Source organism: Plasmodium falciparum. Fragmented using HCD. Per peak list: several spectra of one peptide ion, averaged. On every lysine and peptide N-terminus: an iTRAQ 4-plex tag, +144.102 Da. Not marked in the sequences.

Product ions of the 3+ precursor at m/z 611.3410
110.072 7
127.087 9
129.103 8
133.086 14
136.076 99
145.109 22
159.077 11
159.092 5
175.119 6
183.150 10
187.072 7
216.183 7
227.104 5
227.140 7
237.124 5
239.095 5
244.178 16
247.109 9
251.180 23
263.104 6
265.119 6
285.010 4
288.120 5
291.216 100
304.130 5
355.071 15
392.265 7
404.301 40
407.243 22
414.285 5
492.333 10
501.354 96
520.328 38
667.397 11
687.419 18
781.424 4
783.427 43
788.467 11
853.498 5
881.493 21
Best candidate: VYLFDVYTGEPLK
Estimated confidence: very strong
Other contenders: none found
Mods: only the fixed ones
Order not fixed by the main ion series: D5-V6, G9-E10
Fragment ions:
110.072 7 ?
127.087 9 ?
129.103 8 ?
133.086 14 ?
136.076 99 imm. Y
145.109 22 cleaved tag
159.077 11 int. TG
159.092 5 ?
175.119 6 ?
183.150 10 ?
187.072 7 int. GE
216.183 7 a1
227.104 5 int. EP
227.140 7 ?
237.124 5 int. YT-CO
239.095 5 ?
244.178 16 b1
247.109 9 int. YT-H2O
251.180 23 y3²⁺
263.104 6 int. FD
265.119 6 int. YT
285.010 4 ?
288.120 5 int. TGE
291.216 100 y1
304.130 5 ?
355.071 15 ?
392.265 7 ?
404.301 40 y2
407.243 22 b2
414.285 5 ?
492.333 10 a3
501.354 96 y3
520.328 38 b3
667.397 11 b4
687.419 18 y5
781.424 4 ?
783.427 43 ?
788.467 11 y6
853.498 5 a6
881.493 21 b6